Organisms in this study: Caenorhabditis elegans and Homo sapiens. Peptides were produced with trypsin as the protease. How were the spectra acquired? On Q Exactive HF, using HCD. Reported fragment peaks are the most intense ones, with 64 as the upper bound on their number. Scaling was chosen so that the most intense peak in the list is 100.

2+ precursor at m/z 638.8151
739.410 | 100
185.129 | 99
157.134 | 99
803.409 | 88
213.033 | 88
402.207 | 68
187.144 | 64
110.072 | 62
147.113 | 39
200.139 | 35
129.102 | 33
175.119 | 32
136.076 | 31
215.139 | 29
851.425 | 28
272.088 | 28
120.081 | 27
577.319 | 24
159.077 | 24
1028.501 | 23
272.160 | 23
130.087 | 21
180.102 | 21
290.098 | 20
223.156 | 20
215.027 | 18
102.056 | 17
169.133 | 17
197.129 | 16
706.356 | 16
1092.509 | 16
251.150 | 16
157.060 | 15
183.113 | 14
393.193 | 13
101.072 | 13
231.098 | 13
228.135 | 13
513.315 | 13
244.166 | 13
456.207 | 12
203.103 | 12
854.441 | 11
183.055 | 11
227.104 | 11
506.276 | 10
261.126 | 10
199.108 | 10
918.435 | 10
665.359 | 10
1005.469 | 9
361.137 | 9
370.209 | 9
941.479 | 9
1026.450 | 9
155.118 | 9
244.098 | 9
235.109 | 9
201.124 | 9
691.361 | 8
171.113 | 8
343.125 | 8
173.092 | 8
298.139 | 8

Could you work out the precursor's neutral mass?
1275.616 Da, where the mass equals 2 times (m/z − 1.00728).

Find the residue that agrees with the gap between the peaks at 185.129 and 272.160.
Gap of 87.031 observed, consistent with residue mass 87.032 for serine (S).

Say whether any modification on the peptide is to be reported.
Yes, this peptide has oxidation on M10.

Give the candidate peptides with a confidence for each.
#1 LASSDPEAIM[+15.9949]AR 99%

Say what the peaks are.
m/z 175.119: y1
m/z 393.193: y3
m/z 506.276: y4
m/z 577.319: y5
m/z 706.356: y6
m/z 803.409: y7
m/z 402.207: y7^2
m/z 918.435: y8
m/z 1005.469: y9
m/z 1092.509: y10
m/z 185.129: b2
m/z 272.160: b3
m/z 513.315: y5-64
m/z 739.410: y7-64
m/z 370.209: y7-64^2
m/z 854.441: y8-64
m/z 1028.501: y10-64
m/z 456.207: b5-18
m/z 157.134: a2
m/z 244.166: a3
m/z 272.088: int(SSD-18)
m/z 290.098: int(SSD)
m/z 298.139: int(PEA)
m/z 361.137: int(ASSD)
m/z 102.056: imm(E)